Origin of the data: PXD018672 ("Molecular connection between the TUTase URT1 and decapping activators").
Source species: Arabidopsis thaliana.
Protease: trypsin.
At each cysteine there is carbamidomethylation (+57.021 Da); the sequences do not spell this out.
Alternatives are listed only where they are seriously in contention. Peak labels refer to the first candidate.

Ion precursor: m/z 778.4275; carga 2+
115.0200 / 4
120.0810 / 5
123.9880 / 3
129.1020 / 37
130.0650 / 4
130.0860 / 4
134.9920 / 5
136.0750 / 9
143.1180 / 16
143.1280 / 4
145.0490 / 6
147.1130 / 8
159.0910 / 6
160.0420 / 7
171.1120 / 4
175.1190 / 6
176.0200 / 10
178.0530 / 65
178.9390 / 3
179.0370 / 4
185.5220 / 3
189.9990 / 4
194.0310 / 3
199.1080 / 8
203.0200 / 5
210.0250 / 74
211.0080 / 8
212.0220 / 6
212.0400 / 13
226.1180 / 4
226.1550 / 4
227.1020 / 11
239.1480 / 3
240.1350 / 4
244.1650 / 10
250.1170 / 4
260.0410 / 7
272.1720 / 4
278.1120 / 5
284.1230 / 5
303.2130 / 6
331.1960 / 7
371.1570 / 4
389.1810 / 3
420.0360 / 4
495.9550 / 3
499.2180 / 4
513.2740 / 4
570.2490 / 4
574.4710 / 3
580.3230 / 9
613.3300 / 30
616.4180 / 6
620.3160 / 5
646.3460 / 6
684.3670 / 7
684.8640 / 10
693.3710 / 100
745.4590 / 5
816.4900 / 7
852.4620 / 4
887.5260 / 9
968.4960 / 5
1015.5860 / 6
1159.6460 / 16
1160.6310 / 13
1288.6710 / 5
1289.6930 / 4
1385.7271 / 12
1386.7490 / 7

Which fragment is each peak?
147.1130 -> y1, 303.2130 -> y2, 616.4180 -> y5, 745.4590 -> y6, 816.4900 -> y7, 887.5260 -> y8, 1015.5860 -> y9, 1159.6460 -> y11, 580.3230 -> y11++, 1288.6710 -> y12, 1385.7271 -> y13, 693.3710 -> y13++, 171.1120 -> b2, 129.1020 -> y1-H2O, 130.0860 -> y1-NH3, 684.3670 -> y13-H2O++, 684.8640 -> y13-NH3++, 143.1180 -> a2, 284.1230 -> internal PEG, 371.1570 -> internal PEGS, 570.2490 -> internal PEGSQA

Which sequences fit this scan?
1) AVPEGSQAAESLLRK | 99%

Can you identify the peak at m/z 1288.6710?
m/z 1288.6710 corresponds to y12, i.e. the last 12 residues (EGSQAAESLLRK), charge 1+.

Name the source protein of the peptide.
Acetyl-coenzyme A carboxylase carboxyl transferase subunit beta, chloroplastic (accD, P56765), residues 443 to 457.

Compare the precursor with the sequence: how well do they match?
Theory gives m/z 778.4256; the error is then +2.5 ppm.